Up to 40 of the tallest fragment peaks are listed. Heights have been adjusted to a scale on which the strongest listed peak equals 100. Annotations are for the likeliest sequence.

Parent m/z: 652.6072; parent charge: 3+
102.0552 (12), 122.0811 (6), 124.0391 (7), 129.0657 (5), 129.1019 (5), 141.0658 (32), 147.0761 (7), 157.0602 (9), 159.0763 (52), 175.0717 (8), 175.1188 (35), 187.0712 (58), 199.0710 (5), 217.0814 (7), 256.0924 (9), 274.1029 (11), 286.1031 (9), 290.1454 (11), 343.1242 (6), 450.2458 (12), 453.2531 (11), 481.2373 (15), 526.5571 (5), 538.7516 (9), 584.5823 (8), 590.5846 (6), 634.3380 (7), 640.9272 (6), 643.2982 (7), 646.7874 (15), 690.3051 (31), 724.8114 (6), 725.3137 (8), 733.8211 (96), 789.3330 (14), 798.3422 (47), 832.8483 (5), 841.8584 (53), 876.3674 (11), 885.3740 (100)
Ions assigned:
ion	m/z
y1 +R	175.1188
y2 +D	290.1454
y7²⁺	481.2373
y8²⁺ +D	538.7516
y10²⁺ +SE	646.7874
y11²⁺ +S	690.3051
y12²⁺ +S	733.8211
y13²⁺ +E	798.3422
y14²⁺ +S	841.8584
y15²⁺ +S	885.3740
y15³⁺	590.5846
b2 +GE	187.0712
b3 +S	274.1029
y12-H2O²⁺	724.8114
y12-NH3²⁺	725.3137
y13-H2O²⁺	789.3330
y14-H2O²⁺	832.8483
y15-H2O²⁺	876.3674
b3-H2O	256.0924
b4-H2O	343.1242
a2	159.0763
internal SS-CO	147.0761
internal SS-H2O	157.0602
internal SS	175.0717
internal ES-H2O	199.0710
internal ES	217.0814
imm E	102.0552
Proposed sequence: GESSESSSEDEKEREDR
Reliability: near certain, 99%
Chemical formula: C73H118N24O39 | Precursor mass error: +0.5 ppm | Matched intensity: 84% | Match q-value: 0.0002 | Organism: Marchantia polymorpha | Precursor neutral mass: 1954.800 Da | Stretches of unproven order: G1-E2, S8-E9, E11-E15

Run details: The sample was prepared from Marchantia polymorpha. Digestion of the proteins employed trypsin. Recorded with HCD fragmentation (instrument: Q Exactive Plus).